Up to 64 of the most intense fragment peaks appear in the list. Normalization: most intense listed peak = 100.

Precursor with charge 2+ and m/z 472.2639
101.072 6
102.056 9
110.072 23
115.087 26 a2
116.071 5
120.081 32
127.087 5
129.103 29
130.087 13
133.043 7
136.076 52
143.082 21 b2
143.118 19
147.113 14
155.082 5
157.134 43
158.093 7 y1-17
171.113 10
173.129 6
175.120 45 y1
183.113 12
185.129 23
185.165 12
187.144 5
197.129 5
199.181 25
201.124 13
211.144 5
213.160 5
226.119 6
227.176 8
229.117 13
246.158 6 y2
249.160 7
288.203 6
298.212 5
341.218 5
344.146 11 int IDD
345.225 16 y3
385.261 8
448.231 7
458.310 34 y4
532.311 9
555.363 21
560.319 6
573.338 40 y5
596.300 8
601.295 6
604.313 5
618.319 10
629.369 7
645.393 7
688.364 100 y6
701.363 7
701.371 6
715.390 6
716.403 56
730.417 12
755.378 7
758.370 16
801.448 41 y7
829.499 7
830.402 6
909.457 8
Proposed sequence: AAIDDIVAR, probability 99%
Modified residues: none; Monoisotopic mass: 942.5134 Da; Matched intensity: 35%; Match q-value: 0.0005; Organism: Trypanosoma brucei; Neutral mass: 942.513 Da; Order taken from the database: none

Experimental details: The sample is from Trypanosoma brucei. For digestion, trypsin was used. Instrument | Q Exactive. Peaks come from MaxQuant's processed lists, in which most multiply charged fragments are given as 1+.